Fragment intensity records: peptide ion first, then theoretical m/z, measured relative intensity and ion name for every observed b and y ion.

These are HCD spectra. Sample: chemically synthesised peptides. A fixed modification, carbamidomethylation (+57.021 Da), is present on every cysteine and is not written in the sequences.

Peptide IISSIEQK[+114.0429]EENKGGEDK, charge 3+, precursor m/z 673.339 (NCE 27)
227.175:10 [b(2)]
262.140:2 [y(2)]
314.207:2 [b(3)]
505.225:2 [y(5)]
624.297:1 [y(10)++]
688.326:2 [y(11)++]
747.363:1 [y(7)]
752.847:8 [y(12)++]
809.389:5 [y(13)++]
852.905:9 [y(14)++]
876.406:2 [y(8)]
896.421:100 [y(15)++]
952.963:12 [y(16)++]
1005.448:2 [y(9)]
1247.586:1 [y(10)]

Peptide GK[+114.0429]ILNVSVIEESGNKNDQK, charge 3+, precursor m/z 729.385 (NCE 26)
147.113:4 [y(1)]
275.171:13 [y(2)]
300.167:27 [b(2)]
413.251:25 [b(3)]
504.241:3 [y(4)]
526.335:9 [b(4)]
574.763:3 [y(10)++]
631.305:5 [y(11)++]
640.378:2 [b(5)]
724.355:21 [y(13)++]
739.446:5 [b(6)]
773.889:12 [y(14)++]
803.401:5 [y(7)]
826.478:2 [b(7)]
830.910:37 [y(15)++]
887.453:82 [y(16)++]
890.433:8 [y(8)]
925.547:4 [b(8)]
943.995:100 [y(17)++]
956.492:10 [b(17)++]
1019.475:8 [y(9)]
1020.521:2 [b(18)++]
1038.631:2 [b(9)]
1148.518:11 [y(10)]
1261.602:8 [y(11)]
1447.702:4 [y(13)]

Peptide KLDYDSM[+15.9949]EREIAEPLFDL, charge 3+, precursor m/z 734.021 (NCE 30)
132.102:23 [y(1)]
242.186:4 [b(2)]
247.129:38 [y(2)]
357.213:5 [b(3)]
394.197:8 [y(3)]
604.334:12 [y(5)]
635.304:5 [b(5)]
642.282:5 [b(10)++]
698.824:11 [b(11)++]
798.864:100 [b(13)++]
847.391:23 [b(14)++]
903.933:49 [b(15)++]
977.467:16 [b(16)++]
1034.980:13 [b(17)++]

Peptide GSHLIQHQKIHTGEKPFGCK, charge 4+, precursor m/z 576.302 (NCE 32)
147.113:42 [y(1)]
282.120:45 [b(3)]
304.647:39 [y(5)++]
307.143:19 [y(2)]
364.165:19 [y(3)]
368.694:13 [y(6)++]
395.204:29 [b(4)]
451.236:19 [b(8)++]
461.726:13 [y(8)++]
508.288:10 [b(5)]
510.601:10 [y(13)+++]
511.233:13 [y(4)]
512.250:23 [y(9)++]
556.288:13 [y(14)+++]
565.641:16 [b(15)+++]
580.779:13 [y(10)++]
608.286:100 [y(5)]
636.346:19 [b(6)]
636.668:32 [y(16)+++]
637.322:35 [y(11)++]
640.355:13 [b(11)++]
647.015:10 [b(17)+++]
674.363:39 [y(17)+++]
701.369:29 [y(12)++]
719.365:19 [b(19)+++]
720.049:13 [y(18)+++]
736.381:13 [y(6)]
765.398:16 [y(13)++]
773.405:16 [b(7)]
783.910:10 [b(14)++]
833.928:16 [y(14)++]
847.958:19 [b(15)++]
922.445:13 [y(8)]
1023.493:23 [y(9)]

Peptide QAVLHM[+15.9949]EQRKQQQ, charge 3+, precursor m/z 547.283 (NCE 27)
147.076:42 [y(1)]
200.103:25 [b(2)]
275.135:17 [y(2)]
299.171:17 [b(3)]
408.228:42 [y(6)++]
546.267:42 [y(8)++]
614.796:67 [y(9)++]
671.338:100 [y(10)++]
720.872:100 [y(11)++]
747.386:25 [b(12)++]
756.391:42 [y(12)++]

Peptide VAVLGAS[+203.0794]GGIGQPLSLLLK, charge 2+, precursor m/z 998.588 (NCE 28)
147.113:10 [y(1)]
171.113:31 [b(2)]
260.197:20 [y(2)]
270.181:100 [b(3)]
373.281:23 [y(3)]
383.265:18 [b(4)]
440.287:16 [b(5)]
486.365:11 [y(4)]
511.324:28 [b(6)]
573.397:20 [y(5)]
783.534:96 [y(7)]
807.459:4 [y(15)++]
911.592:10 [y(8)]
968.614:100 [y(9)]
1081.698:18 [y(10)]
1138.719:31 [y(11)]
1195.741:66 [y(12)]
1485.852:1 [y(13)]
1613.911:2 [y(15)]

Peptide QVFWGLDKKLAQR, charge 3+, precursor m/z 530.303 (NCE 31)
175.119:22 [y(1)]
228.134:8 [b(2)]
303.178:6 [y(2)]
308.200:3 [y(5)++]
372.248:29 [y(6)++]
374.215:11 [y(3)]
375.203:7 [b(3)]
429.761:6 [y(7)++]
486.303:7 [y(8)++]
487.299:23 [y(4)]
514.814:69 [y(9)++]
607.854:47 [y(10)++]
608.348:35 [b(10)++]
615.394:9 [y(5)]
681.388:100 [y(11)++]
730.922:6 [y(12)++]
858.516:4 [y(7)]

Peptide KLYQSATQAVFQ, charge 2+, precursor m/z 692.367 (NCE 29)
147.076:49 [y(1)]
242.186:1 [b(2)]
294.145:63 [y(2)]
393.213:1 [y(3)]
405.250:1 [b(3)]
460.745:3 [b(8)++]
496.264:9 [b(9)++]
533.308:2 [b(4)]
545.798:1 [b(10)++]
620.340:3 [b(5)]
691.377:4 [b(6)]
693.357:100 [y(6)]
792.425:2 [b(7)]
920.484:5 [b(8)]
991.521:15 [b(9)]
1090.589:22 [b(10)]
1237.658:5 [b(11)]

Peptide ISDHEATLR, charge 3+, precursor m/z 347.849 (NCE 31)
175.119:30 [y(1)]
201.123:2 [b(2)]
288.203:6 [y(2)]
363.698:100 [y(6)++]
389.251:16 [y(3)]
421.212:18 [y(7)++]
460.288:67 [y(4)]
464.728:47 [y(8)++]
589.330:84 [y(5)]
726.389:13 [y(6)]

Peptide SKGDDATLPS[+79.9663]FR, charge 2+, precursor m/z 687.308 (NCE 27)
175.119:31 [y(1)]
216.134:74 [b(2)]
273.156:7 [b(3)]
322.187:33 [y(2)]
388.183:28 [b(4)]
503.210:33 [b(5)]
574.247:31 [b(6)]
586.238:29 [y(4)]
675.294:26 [b(7)]
699.323:17 [y(5)]
788.378:100 [b(8)]
800.370:12 [y(6)]
871.407:15 [y(7)]
986.434:12 [y(8)]
1158.483:27 [y(10)]

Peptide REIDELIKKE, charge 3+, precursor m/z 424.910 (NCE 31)
148.060:9 [y(1)]
259.171:6 [y(4)++]
276.155:45 [y(2)]
286.151:19 [b(2)]
315.713:6 [y(5)++]
399.235:20 [b(3)]
404.250:35 [y(3)]
514.262:100 [b(4)]
517.334:25 [y(4)]
563.335:4 [b(9)++]
630.419:5 [y(5)]
643.305:89 [b(5)]
756.389:24 [b(6)]
869.473:7 [b(7)]
874.488:3 [y(7)]

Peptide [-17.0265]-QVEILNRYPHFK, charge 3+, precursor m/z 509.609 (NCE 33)
147.113:8 [y(1)]
211.108:21 [b(2)]
264.650:1 [y(4)++]
294.181:29 [y(2)]
340.150:17 [b(3)]
424.232:3 [y(6)++]
431.240:6 [y(3)]
453.234:4 [b(4)]
481.254:32 [y(7)++]
528.293:13 [y(4)]
537.796:100 [y(8)++]
594.338:48 [y(9)++]
658.859:41 [y(10)++]
691.356:2 [y(5)]
836.462:1 [b(7)]
961.500:3 [y(7)]
1074.584:2 [y(8)]

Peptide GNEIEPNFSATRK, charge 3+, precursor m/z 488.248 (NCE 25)
147.113:1 [y(1)]
172.072:23 [b(2)]
281.669:1 [y(5)++]
301.114:15 [b(3)]
355.203:1 [y(6)++]
404.262:2 [y(3)]
412.225:2 [y(7)++]
414.198:2 [b(4)]
460.751:100 [y(8)++]
475.299:4 [y(4)]
525.272:77 [y(9)++]
562.331:11 [y(5)]
581.814:54 [y(10)++]
646.336:52 [y(11)++]
709.399:5 [y(6)]
823.442:2 [y(7)]
920.495:15 [y(8)]
1049.537:2 [y(9)]